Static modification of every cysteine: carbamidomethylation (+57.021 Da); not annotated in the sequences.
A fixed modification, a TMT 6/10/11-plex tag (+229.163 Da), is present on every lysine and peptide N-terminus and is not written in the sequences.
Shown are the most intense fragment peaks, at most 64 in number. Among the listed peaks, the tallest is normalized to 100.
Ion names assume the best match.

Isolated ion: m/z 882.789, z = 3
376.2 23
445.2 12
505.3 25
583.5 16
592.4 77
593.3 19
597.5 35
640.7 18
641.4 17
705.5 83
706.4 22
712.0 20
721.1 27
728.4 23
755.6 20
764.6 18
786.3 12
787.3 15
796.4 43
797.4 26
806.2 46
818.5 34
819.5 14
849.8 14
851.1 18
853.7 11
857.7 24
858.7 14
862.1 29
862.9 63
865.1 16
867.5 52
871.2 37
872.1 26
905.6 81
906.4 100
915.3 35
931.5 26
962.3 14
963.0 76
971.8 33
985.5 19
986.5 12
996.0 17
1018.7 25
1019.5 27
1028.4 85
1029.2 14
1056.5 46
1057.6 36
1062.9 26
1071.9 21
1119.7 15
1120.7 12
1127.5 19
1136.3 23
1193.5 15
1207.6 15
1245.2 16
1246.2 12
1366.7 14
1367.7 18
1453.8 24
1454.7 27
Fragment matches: y1 376.2, b3 445.2, y2 505.3, y3 592.4, y3 13C 593.3, b10++ or y14+++ 597.5, y15+++ or b11++ 640.7, y4 705.5, y4 13C 706.4, b12-H2O++ 712.0, b12++ 721.1, b6 728.4, b13++ 764.6, y5 818.5, y5 13C 819.5, b15++ 871.2, y6 905.6, b16++ 915.3, b17++ 971.8, b8 985.5, b8 13C 986.5, y7 1018.7, b18++ 1028.4, b9 1056.5, b9 13C 1057.6, b19++ 1071.9, y8 1119.7, y8 13C 1120.7, b20++ or y19-H2O++ 1136.3, b10 1193.5, y10 1366.7, y11 1453.8, y11 13C 1454.7
Proposed peptides:
1. AGSPGEEQAHSCSTLSLLSEK	99%
Calculated monoisotopic mass: 2645.3372 Da
Matched intensity: 55%
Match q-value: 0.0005
Protein match: Regulator of telomere elongation helicase 1 (RTEL1, Q9NZ71)
Position in protein: 845-865

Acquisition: The origin of the sample is Homo sapiens. Cleaved with trypsin. Mass spectrometer Orbitrap Fusion Lumos, fragmentation CID. Fragment tolerance: 0.5 m/z.